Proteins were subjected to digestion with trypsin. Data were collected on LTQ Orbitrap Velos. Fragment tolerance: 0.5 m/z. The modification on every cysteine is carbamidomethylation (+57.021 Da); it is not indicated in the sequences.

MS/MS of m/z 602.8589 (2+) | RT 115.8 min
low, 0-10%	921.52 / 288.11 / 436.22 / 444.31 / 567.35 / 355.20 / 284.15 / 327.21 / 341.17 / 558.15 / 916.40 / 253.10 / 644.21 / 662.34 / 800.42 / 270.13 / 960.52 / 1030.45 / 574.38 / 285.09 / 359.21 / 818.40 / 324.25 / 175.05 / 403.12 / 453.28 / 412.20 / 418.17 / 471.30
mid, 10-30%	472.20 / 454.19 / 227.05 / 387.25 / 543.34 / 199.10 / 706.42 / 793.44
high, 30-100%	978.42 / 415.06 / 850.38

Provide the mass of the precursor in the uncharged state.
Mass (neutral) 1203.703 Da, computed as (m/z − 1.00728) × 2.

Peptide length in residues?
The peptide has 12 residues.

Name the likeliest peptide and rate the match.
IIGAGSYGVVIR
Estimated probability: 99%
Other possibilities: none in contention

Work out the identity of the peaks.
175.05 = y1; 288.11 = y2; 387.25 = y3; 543.34 = y5; 706.42 = y6; 793.44 = y7; 850.38 = y8; 921.52 = y9; 978.42 = y10; 227.05 = b2; 284.15 = b3; 355.20 = b4; 412.20 = b5; 662.34 = b7; 818.40 = b9; 1030.45 = b11; 270.13 = y2-H2O; 960.52 = y10-H2O; 800.42 = b9-H2O; 199.10 = a2; 327.21 = a4; 471.30 = a6